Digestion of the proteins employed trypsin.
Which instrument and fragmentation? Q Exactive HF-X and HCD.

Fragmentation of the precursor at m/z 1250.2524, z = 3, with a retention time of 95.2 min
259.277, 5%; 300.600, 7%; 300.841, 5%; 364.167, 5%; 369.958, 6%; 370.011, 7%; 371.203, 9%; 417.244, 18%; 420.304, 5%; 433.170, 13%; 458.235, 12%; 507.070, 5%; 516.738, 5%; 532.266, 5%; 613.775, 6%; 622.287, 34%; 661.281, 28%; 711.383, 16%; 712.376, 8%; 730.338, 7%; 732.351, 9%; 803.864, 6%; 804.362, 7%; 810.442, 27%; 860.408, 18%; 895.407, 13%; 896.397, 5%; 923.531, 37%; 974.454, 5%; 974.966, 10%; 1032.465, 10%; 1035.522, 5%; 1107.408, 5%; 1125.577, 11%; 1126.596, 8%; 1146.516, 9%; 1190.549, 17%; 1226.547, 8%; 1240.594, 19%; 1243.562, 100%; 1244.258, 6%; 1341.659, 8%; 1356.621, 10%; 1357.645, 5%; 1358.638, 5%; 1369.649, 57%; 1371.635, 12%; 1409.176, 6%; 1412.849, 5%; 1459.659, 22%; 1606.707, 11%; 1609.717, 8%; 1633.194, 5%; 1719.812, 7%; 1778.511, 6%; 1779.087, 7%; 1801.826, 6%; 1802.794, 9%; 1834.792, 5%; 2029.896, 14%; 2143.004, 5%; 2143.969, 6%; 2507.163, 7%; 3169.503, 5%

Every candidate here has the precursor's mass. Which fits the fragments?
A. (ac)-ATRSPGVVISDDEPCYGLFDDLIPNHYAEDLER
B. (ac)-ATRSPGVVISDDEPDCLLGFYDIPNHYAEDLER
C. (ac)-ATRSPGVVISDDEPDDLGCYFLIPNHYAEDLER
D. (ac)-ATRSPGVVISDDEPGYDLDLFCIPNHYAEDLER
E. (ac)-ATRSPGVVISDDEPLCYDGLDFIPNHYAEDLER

It's D: (ac)-ATRSPGVVISDDEPGYDLDLFCIPNHYAEDLER.

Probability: 0.99
Fragment matches:
364.167,int. LFC
371.203,b3
417.244,y3
433.170,int. PGYD
458.235,b4
516.738,y8^2
532.266,y4
613.775,y10-NH3^2
622.287,y10^2
661.281,int. PGYDLD
711.383,b7
730.338,y12^2
732.351,y6
803.864,y13^2
804.362,y13^2 13C
810.442,b8
860.408,y14^2
895.407,y7
923.531,b9
974.454,y16^2
1032.465,y8
1125.577,b11
1146.516,y9
1190.549,y20^2
1226.547,y10-NH3
1240.594,b12
1243.562,y10
1244.258,precursor-H2O^3
1341.659,a13
1369.649,b13
1459.659,y12
1606.707,y13
1719.812,y14
1801.826,b17
2029.896,b19
2143.004,b20